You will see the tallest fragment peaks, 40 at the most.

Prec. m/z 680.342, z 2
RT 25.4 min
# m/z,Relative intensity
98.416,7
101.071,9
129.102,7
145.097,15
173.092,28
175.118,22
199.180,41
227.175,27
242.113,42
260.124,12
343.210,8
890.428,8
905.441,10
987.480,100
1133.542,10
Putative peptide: TASIPTTETDAPR
How sure: 99%
Next best: -
Modifications: none
Calculated monoisotopic mass: 1358.6678 Da
Bonds covered: 6 of 12
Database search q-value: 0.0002
Order taken from the database: T1-A2, T6-D10, A11-P12
Peak assignments: a2 at 145.097; b2 at 173.092; y1 at 175.118; b3-18 at 242.113; b3 at 260.124; y3 at 343.210; y8 at 890.428; y9 at 987.480

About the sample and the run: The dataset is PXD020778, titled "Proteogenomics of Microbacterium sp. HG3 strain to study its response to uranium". The biological material was derived from Microbacterium sp. The study examines the proteome of Microbacterium sp. HG3 exposed to 10 µM uranyl nitrate compared with unexposed control cultures. Samples were taken 30 min, 4 h and 24 h after exposure, and spectra were searched against a protein database derived from the strain's complete genome. The sample: strain: HG3. Proteins were digested with trypsin. Mass spectrometer used: Q Exactive HF.